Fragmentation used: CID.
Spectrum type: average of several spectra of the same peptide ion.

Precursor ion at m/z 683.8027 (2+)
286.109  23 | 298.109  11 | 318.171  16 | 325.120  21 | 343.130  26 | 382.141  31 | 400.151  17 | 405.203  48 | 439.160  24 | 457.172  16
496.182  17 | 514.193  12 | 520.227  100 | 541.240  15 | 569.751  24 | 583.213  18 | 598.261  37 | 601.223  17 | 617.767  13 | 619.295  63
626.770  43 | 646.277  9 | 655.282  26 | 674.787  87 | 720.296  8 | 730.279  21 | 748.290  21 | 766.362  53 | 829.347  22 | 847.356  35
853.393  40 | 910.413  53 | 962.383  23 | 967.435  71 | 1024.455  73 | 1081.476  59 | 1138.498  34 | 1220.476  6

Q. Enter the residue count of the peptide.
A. It contains 17 residues.

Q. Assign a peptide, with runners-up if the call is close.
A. {"GGGGGGGGGSFVDSGNK": "almost certain"}

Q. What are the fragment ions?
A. 520.227 y5; 674.787 p-H2O^2+; 1024.455 y11; 967.435 y10; 619.295 y6; 1081.476 y12; 910.413 y9; 766.362 y7; 405.203 y4; 626.770 y15^2+; 853.393 y8; 598.261 y14^2+; 847.356 b12; 1138.498 y13; 382.141 b7-H2O; 655.282 y16^2+; 343.130 b6; 439.160 b8-H2O; 569.751 y13^2+; 286.109 b5; 962.383 b13; 829.347 b12-H2O; 730.279 b11-H2O; 748.290 b11; 325.120 b6-H2O; 583.213 b10-H2O; 496.182 b9-H2O; 601.223 b10; 400.151 b7; 457.172 b8; 318.171 y3; 541.240 y12^2+; 617.767 y15-H2O^2+; 514.193 b9; 646.277 y16-H2O^2+; 720.296 a11; 1220.476 b16

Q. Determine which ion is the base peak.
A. The ion y5 gives the peak at m/z 520.227; it corresponds to the last 5 residues (DSGNK), charge 1+.

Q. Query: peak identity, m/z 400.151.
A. The peak at m/z 400.151 comes from b7, that is, the first 7 residues (GGGGGGG), charge 1+.

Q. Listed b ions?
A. b5, b6, b7, b8, b9, b10, b11, b12, b13 and b16.

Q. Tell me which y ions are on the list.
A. y3, y4, y5, y6, y7, y8, y9, y10, y11, y12, y13, y14, y15 and y16.